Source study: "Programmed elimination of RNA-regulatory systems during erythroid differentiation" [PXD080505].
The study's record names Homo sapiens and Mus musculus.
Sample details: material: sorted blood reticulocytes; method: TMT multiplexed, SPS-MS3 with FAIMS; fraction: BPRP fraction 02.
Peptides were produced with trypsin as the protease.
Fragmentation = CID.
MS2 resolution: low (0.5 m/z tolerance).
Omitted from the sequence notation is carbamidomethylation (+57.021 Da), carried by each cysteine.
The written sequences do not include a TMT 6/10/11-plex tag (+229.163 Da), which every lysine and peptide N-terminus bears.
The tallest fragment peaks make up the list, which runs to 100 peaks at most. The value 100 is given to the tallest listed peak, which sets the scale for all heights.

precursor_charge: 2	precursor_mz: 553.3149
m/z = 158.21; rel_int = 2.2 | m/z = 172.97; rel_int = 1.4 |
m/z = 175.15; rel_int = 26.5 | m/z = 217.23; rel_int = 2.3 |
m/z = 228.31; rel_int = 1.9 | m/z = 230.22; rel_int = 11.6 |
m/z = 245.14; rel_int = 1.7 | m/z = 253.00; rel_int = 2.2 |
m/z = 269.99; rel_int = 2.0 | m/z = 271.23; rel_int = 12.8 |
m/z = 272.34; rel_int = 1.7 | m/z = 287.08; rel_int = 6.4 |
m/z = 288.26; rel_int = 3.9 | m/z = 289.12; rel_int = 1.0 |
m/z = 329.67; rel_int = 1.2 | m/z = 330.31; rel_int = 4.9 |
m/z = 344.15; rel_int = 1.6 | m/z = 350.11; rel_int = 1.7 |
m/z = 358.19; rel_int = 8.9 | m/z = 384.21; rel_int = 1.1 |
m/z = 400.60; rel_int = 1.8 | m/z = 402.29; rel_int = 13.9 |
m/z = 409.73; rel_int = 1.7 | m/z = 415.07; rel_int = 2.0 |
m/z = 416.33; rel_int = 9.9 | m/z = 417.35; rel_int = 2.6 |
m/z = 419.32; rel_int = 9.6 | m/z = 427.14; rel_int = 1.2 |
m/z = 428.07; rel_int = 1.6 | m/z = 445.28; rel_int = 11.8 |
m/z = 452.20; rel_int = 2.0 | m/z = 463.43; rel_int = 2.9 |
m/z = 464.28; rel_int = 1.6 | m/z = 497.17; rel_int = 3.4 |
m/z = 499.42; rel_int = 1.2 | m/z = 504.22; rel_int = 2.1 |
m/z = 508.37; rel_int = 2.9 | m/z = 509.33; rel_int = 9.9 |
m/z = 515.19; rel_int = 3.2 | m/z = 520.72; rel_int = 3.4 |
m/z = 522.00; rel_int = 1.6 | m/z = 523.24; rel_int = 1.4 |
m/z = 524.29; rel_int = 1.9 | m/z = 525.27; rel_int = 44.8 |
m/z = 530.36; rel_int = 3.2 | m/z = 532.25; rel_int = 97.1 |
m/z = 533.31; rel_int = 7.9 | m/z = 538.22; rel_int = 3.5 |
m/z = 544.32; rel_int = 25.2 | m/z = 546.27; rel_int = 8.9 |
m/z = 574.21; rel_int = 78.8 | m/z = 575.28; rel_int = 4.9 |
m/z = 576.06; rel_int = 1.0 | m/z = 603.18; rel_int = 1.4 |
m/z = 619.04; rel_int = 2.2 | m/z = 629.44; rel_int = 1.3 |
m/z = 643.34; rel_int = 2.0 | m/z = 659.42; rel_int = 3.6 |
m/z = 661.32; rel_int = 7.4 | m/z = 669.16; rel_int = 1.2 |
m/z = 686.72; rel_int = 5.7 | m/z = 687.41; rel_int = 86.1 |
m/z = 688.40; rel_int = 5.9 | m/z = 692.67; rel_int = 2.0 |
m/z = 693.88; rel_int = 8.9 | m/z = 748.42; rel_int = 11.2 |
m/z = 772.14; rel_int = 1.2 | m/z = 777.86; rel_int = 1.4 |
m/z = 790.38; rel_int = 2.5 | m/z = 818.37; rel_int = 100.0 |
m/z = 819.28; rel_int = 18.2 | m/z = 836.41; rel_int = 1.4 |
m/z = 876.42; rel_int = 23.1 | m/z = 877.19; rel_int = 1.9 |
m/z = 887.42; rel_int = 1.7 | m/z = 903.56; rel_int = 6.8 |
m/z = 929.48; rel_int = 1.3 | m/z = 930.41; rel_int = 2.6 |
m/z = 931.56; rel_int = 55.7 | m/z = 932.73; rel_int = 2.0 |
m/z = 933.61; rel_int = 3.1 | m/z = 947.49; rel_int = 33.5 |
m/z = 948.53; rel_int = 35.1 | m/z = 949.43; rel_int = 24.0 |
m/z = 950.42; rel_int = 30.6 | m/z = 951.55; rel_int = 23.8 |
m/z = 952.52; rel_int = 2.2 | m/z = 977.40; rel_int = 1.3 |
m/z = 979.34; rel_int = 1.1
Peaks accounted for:
175.15,y1
419.32,y3
532.25,y4
661.32,y5
748.42,y6
287.08,b1
358.19,b2
445.28,b3
574.21,b4
687.41,b5
818.37,b6
931.56,b7
158.21,y1-NH3
271.23,y2-NH3
402.29,y3-NH3
643.34,y5-H2O
330.31,a2
546.27,a4
659.42,a5
903.56,a7
544.32,p-H2O 2+
533.31,y4 13C
575.28,b4 13C
688.40,b5 13C
932.73,b7 13C
Proposed sequence: GASEIMLR, confident, 99%
Elemental formula: C44[13C]4H85N12[15N]O14S | Theoretical neutral mass: 1104.6164 Da | Matched intensity: 61% | Backbone bonds with an ion: 7 of 7 | Organism: Mus musculus | Residues the ladder does not order: none